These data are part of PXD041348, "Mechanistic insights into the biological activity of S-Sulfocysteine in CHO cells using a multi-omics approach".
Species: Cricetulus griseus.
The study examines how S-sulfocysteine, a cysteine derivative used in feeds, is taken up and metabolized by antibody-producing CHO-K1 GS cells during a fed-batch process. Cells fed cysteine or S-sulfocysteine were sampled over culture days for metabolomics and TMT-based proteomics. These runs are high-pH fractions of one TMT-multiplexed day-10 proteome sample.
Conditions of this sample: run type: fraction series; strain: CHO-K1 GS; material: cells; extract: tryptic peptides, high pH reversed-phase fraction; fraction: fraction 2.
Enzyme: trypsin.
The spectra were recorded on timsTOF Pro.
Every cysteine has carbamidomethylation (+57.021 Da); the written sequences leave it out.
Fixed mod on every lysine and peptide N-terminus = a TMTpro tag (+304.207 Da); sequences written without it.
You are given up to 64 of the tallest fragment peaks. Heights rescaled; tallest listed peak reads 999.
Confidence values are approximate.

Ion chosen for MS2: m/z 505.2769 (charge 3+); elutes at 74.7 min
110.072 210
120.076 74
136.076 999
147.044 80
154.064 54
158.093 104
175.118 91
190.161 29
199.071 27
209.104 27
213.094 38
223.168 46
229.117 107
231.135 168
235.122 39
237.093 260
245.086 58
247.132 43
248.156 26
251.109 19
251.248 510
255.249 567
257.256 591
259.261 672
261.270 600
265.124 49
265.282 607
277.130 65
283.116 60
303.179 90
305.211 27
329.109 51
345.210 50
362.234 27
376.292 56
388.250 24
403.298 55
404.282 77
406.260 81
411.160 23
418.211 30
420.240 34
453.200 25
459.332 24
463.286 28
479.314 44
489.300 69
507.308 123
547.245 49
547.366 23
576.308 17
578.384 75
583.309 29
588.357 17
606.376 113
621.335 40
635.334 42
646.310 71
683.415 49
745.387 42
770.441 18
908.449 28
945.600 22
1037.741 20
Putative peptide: TTVYVVEDQR
Estimated confidence: 99%
Chemical formula: C60[13C]7H109N15[15N]2O22; Monoisotopic mass: 1512.8109 Da; Precursor mass error: -1.3 ppm; Matched intensity: 27%; Backbone bonds with an ion: 9 of 9; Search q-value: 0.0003; Taxon: Cricetulus griseus
Fragment annotation:
110.072 210 none
120.076 74 none
136.076 999 immonium Y
147.044 80 none
154.064 54 none
158.093 104 y1-NH3+
175.118 91 y1+
190.161 29 none
199.071 27 none
209.104 27 none
213.094 38 none
223.168 46 none
229.117 107 none
231.135 168 none
235.122 39 none
237.093 260 none
245.086 58 none
247.132 43 none
248.156 26 none
251.109 19 none
251.248 510 none
255.249 567 none
257.256 591 none
259.261 672 none
261.270 600 none
265.124 49 y4-H2O++
265.282 607 none
277.130 65 none
283.116 60 none
303.179 90 y2+
305.211 27 intact tag
329.109 51 none
345.210 50 none
362.234 27 none
376.292 56 none
388.250 24 none
403.298 55 none
404.282 77 none
406.260 81 b1+
411.160 23 none
418.211 30 y3+
420.240 34 none
453.200 25 none
459.332 24 none
463.286 28 none
479.314 44 a2+
489.300 69 b2-H2O+
507.308 123 b2+
547.245 49 y4+
547.366 23 none
576.308 17 none
578.384 75 a3+
583.309 29 none
588.357 17 b3-H2O+
606.376 113 b3+
621.335 40 none
635.334 42 none
646.310 71 y5+
683.415 49 none
745.387 42 y6+
770.441 18 none
908.449 28 y7+
945.600 22 none
1037.741 20 none